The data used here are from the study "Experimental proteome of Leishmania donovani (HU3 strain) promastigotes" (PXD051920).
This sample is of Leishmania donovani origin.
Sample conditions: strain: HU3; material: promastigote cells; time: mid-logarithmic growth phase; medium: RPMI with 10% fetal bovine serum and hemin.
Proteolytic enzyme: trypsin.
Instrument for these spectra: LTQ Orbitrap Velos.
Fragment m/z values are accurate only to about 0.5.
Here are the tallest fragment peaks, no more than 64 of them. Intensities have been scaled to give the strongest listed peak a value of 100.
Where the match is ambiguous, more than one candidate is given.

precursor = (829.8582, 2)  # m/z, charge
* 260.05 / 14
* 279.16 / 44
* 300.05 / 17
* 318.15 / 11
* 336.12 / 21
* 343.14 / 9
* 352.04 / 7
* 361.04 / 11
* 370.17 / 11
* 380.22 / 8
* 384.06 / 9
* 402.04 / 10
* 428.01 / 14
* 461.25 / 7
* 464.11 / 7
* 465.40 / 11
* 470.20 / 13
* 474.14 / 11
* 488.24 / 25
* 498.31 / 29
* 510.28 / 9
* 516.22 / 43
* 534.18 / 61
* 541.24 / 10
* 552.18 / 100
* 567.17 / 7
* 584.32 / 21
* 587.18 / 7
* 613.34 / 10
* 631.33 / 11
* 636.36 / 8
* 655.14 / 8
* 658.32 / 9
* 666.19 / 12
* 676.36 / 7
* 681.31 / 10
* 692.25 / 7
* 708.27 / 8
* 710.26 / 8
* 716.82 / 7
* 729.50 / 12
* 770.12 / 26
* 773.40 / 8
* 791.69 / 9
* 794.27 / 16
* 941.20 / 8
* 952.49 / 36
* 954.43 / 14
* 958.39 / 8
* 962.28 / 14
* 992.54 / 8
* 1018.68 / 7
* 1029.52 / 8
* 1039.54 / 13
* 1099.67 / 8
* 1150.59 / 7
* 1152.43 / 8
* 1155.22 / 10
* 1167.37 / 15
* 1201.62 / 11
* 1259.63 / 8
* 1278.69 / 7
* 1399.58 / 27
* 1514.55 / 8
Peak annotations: 666.19 (y6), 952.49 (y9 +SAQ), 1039.54 (y10 +S), 1167.37 (y11 +Q), 584.32 (y11^2), 1399.58 (y13 +TM), 260.05 (b2 +MQ), 361.04 (b3 +T), 1150.59 (y11-17), 343.14 (b3-18), 474.14 (b4-18), 794.27 (y7 or b7)
Candidates, best first:
* MQTMQSSAQMADAMK 0.99
Modifications: none
Calculated monoisotopic mass: 1657.6932 Da
Error: +5.2 ppm
Matched intensity: 20%
Cleavages seen: 6 of 14
Precursor neutral mass: 1657.702 Da
Order not fixed by the main ion series: M1-Q2, S7-Q9, M10-K15